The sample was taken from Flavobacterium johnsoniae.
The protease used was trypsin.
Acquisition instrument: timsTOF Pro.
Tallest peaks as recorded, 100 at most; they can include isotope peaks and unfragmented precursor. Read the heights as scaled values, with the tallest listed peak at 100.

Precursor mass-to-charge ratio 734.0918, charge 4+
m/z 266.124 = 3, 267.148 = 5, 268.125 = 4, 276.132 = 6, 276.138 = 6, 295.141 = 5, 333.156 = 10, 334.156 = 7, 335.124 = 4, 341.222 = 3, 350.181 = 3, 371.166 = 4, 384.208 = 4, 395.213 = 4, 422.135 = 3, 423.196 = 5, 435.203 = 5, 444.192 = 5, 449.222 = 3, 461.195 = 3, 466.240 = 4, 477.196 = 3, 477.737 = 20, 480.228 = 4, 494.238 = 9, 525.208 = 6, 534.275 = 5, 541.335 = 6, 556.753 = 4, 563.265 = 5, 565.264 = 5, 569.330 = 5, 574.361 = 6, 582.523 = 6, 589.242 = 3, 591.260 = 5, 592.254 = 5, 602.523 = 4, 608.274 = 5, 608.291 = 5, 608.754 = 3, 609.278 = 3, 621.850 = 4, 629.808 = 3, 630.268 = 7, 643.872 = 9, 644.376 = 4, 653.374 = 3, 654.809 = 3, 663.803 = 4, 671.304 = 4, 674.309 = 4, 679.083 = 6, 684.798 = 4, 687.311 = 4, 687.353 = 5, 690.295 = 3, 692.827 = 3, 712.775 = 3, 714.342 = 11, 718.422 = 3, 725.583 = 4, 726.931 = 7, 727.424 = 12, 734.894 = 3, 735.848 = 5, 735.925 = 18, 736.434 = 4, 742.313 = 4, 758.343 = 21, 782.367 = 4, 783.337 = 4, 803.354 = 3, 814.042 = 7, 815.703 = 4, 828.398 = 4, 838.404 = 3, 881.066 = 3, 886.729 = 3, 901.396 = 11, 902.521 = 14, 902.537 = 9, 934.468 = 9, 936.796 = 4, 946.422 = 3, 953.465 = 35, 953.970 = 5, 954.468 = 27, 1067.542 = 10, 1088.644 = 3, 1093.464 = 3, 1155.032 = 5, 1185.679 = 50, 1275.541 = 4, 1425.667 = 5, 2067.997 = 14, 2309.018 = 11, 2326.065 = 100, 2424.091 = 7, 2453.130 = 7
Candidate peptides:
1) GAFFANPC(cam)YTQ(deam)IHPTC(cam)IPVSGDHQSK - 0.60
2) GAFFANPC(cam)YTQIHPTC(cam)IPVSGDHQSK with an M+1 precursor - 0.25
3) something unlisted - 0.15
Either deamidation, or the instrument picked a heavier isotope.
Labelled peaks for the first candidate: b3 276.13, int FAN 333.16, y7-NH3^2 371.17, b4 423.20, a5 466.24, y9^2 477.74, b5 494.24, y10^2 534.28, b6-NH3 591.26, b6 608.29, y6 671.30, b7-H2O 687.31, y7 758.34, b14^2 803.35, y21^3 814.04, y15^2 838.40, y23^3 886.73, y17^2 953.47, y17^2 13C 953.97, y10 1067.54, y20-NH3^2 1155.03, y13 1425.67, y20-NH3 2309.02, y20 2326.07